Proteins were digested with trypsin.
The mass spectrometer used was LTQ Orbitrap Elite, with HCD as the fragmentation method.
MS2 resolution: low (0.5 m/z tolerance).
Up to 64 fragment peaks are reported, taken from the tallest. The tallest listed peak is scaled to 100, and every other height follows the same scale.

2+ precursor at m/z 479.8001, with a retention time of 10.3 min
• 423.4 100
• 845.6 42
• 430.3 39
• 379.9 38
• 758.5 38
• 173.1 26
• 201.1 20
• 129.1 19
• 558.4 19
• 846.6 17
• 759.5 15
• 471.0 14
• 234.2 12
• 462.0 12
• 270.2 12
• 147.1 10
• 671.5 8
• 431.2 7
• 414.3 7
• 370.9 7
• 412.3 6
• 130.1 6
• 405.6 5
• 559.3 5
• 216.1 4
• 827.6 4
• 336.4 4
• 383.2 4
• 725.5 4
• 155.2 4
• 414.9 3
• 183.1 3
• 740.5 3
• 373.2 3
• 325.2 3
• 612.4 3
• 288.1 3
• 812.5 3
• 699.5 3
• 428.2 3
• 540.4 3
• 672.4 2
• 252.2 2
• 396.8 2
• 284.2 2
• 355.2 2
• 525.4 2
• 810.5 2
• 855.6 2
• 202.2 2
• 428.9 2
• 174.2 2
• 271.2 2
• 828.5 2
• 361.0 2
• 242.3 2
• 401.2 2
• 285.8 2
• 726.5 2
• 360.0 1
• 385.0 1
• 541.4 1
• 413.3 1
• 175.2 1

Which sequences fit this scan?
ISSIKPVSK
Confidence: 0.99

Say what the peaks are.
y(1) = 147.1 | y(2) = 234.2 | y(4) = 430.3 | y(5) = 558.4 | y(6) = 671.5 | y(6)^2 = 336.4 | y(7) = 758.5 | y(7)^2 = 379.9 | y(8) = 845.6 | y(8)^2 = 423.4 | b(2) = 201.1 | b(3) = 288.1 | b(4) = 401.2 | b(7) = 725.5 | b(8) = 812.5 | y(1)-18 = 129.1 | y(2)-18 = 216.1 | y(4)-18 = 412.3 | y(5)-18 = 540.4 | y(7)-18 = 740.5 | y(8)-18 = 827.6 | b(2)-18 = 183.1 | b(3)-18 = 270.2 | b(4)-18 = 383.2 | a(2) = 173.1 | a(4) = 373.2 | precursor-18^2 = 471.0 | y(4) M+1 = 431.2 | y(5) M+1 = 559.3 | y(6) M+1 = 672.4 | b(7) M+1 = 726.5 | y(7) M+1 = 759.5 | y(8) M+1 = 846.6